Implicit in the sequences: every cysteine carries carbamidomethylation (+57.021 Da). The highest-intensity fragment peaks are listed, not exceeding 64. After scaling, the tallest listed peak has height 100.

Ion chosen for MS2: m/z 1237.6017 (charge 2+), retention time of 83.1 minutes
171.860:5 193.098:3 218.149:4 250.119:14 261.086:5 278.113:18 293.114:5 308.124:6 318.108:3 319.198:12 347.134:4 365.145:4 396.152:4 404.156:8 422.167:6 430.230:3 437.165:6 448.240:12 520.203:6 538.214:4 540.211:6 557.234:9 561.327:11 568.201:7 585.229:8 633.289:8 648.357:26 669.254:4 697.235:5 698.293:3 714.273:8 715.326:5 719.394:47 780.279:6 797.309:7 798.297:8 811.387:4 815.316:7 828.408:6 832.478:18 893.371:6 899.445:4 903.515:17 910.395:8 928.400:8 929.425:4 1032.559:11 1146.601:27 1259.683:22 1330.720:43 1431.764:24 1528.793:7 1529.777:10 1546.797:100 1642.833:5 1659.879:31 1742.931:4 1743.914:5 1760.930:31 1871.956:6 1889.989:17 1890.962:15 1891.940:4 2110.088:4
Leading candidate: NYSGYETLN(deam)TALNEAIASLETAK (very strong)
Chemical formula: C107H168N26O41; Monoisotopic mass: 2473.1860 Da; Matched intensity: 83%; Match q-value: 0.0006; Organism: Segatella baroniae; Neutral mass: 2473.189 Da; Order not shown by the fragments: N1-Y2, A22-K23
Explained peaks: y15 (1546.797); y7 (719.394); y13 (1330.720); y16 (1659.879); y17 (1760.930); y11 (1146.601); y6 (648.357); y14 (1431.764); y12 (1259.683); b2 (278.113); y8 (832.478); y9 (903.515); a2 (250.119); y4 (448.240); y3 (319.198); y5 (561.327); y10 (1032.559); y15-NH3 (1529.777); a5 (557.234); b6 (714.273); b8-H2O (910.395); b8 (928.400); b4-H2O (404.156); b7-NH3 (798.297); b5 (585.229); b7 (815.316); y15-H2O (1528.793); b7-H2O (797.309); b5-NH3 (568.201); y18-H2O (1871.956); int. YSG (308.124); b4 (422.167); int. SGYE (437.165); b2-NH3 (261.086); y17-NH3 (1743.914); int. YE (293.114); b3-H2O (347.134); y17-H2O (1742.931); b3 (365.145); y2 (218.149); y4-H2O (430.230)

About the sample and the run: The sample analysed here came from Segatella baroniae B14. Digestion protease: trypsin. The spectra come from Q Exactive HF, and fragmentation was by HCD.